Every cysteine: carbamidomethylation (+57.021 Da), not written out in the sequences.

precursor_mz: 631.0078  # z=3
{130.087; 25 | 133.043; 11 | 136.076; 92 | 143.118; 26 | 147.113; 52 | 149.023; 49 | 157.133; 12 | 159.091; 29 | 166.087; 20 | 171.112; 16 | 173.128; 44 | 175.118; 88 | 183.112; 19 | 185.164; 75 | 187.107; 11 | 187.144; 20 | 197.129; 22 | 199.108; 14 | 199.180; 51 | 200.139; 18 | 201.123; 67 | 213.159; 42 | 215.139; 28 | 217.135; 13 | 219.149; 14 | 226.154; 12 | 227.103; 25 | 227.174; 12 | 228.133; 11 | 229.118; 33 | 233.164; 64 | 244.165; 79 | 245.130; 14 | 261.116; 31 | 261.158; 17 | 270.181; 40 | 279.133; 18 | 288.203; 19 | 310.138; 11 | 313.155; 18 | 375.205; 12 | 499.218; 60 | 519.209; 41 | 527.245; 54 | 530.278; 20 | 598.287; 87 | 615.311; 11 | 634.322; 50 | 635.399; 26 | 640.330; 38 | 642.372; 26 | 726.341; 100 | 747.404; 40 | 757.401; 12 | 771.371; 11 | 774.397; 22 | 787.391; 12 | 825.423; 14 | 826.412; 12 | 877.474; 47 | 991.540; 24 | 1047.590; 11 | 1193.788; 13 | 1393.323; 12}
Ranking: {"FLPETAQIMLLSATMPK": 0.99}
Precursor mass error: +1.1 ppm; Bonds covered: 8 of 16; Protein: RNA helicase (G4LXB6); Location: 188-204; Order taken from the database: F1-L2, P3-Q7, M9-L10, S12-T14
Identified fragments: {"y2": 244.165, "a2": 233.164, "y1": 147.113, "y6": 634.322, "y7": 747.404, "y1-NH3": 130.087, "y9": 991.540, "b2": 261.158, "y2-H2O": 226.154, "y3": 375.205, "b7": 787.391}

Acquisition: The sample under study is from Schistosoma mansoni. Sample conditions: material: male posterior third (back end); time: adult, 45 days after mouse infection; sex: male. Protease: trypsin.